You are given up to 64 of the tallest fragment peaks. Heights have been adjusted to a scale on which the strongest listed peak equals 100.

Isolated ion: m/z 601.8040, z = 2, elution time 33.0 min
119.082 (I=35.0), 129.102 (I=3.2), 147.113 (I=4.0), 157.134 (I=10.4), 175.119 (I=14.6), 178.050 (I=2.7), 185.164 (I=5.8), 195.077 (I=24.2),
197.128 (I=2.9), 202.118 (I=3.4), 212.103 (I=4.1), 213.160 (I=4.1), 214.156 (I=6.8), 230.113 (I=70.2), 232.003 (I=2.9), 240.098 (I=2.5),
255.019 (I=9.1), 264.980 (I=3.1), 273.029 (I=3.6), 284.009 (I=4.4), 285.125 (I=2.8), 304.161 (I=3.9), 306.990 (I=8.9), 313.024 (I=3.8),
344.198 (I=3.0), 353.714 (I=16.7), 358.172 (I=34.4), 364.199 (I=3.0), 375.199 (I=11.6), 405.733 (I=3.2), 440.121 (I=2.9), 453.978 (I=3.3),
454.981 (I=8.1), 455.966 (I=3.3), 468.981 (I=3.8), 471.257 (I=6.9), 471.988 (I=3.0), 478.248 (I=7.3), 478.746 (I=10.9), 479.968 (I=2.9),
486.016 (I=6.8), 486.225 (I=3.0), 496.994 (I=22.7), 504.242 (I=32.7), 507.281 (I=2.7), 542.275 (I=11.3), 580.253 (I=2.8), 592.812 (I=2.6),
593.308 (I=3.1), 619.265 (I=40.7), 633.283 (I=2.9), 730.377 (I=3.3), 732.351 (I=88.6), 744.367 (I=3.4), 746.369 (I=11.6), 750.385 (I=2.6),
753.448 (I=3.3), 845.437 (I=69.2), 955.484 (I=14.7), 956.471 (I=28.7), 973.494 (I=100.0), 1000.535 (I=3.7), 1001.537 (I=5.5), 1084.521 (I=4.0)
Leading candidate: TQQILDEAER
Confidence: firm, 99%
Lower-ranked matches: none close
Modified residues: none
Chemical formula: C49H83N15O20
Mass error: -0.4 ppm
Share of listed intensity explained: 66%
Protein: T-complex protein 1 subunit beta (CCT2, P78371)
Position in protein: 379-388
Taxon: Homo sapiens
Residues the ladder does not order: T1-Q2
Peak assignments:
119.082 (I=35.0) (unknown), 129.102 (I=3.2) (unknown), 147.113 (I=4.0) (unknown), 157.134 (I=10.4) (unknown), 175.119 (I=14.6) (y1), 178.050 (I=2.7) (unknown), 185.164 (I=5.8) (unknown), 195.077 (I=24.2) (unknown),
197.128 (I=2.9) (unknown), 202.118 (I=3.4) (a2), 212.103 (I=4.1) (b2-H2O), 213.160 (I=4.1) (unknown), 214.156 (I=6.8) (unknown), 230.113 (I=70.2) (b2), 232.003 (I=2.9) (unknown), 240.098 (I=2.5) (unknown),
255.019 (I=9.1) (unknown), 264.980 (I=3.1) (unknown), 273.029 (I=3.6) (unknown), 284.009 (I=4.4) (unknown), 285.125 (I=2.8) (unknown), 304.161 (I=3.9) (y2), 306.990 (I=8.9) (unknown), 313.024 (I=3.8) (unknown),
344.198 (I=3.0) (unknown), 353.714 (I=16.7) (unknown), 358.172 (I=34.4) (b3), 364.199 (I=3.0) (unknown), 375.199 (I=11.6) (y3), 405.733 (I=3.2) (unknown), 440.121 (I=2.9) (unknown), 453.978 (I=3.3) (unknown),
454.981 (I=8.1) (unknown), 455.966 (I=3.3) (unknown), 468.981 (I=3.8) (unknown), 471.257 (I=6.9) (b4), 471.988 (I=3.0) (unknown), 478.248 (I=7.3) (y8-H2O(2+)), 478.746 (I=10.9) (unknown), 479.968 (I=2.9) (unknown),
486.016 (I=6.8) (unknown), 486.225 (I=3.0) (y4-H2O), 496.994 (I=22.7) (unknown), 504.242 (I=32.7) (y4), 507.281 (I=2.7) (unknown), 542.275 (I=11.3) (y9-H2O(2+)), 580.253 (I=2.8) (unknown), 592.812 (I=2.6) (unknown),
593.308 (I=3.1) (unknown), 619.265 (I=40.7) (y5), 633.283 (I=2.9) (unknown), 730.377 (I=3.3) (unknown), 732.351 (I=88.6) (y6), 744.367 (I=3.4) (unknown), 746.369 (I=11.6) (unknown), 750.385 (I=2.6) (unknown),
753.448 (I=3.3) (unknown), 845.437 (I=69.2) (y7), 955.484 (I=14.7) (y8-H2O), 956.471 (I=28.7) (y8-NH3), 973.494 (I=100.0) (y8), 1000.535 (I=3.7) (unknown), 1001.537 (I=5.5) (unknown), 1084.521 (I=4.0) (y9-NH3)

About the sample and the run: The sample was sourced from Homo sapiens. Precursors were fragmented using HCD.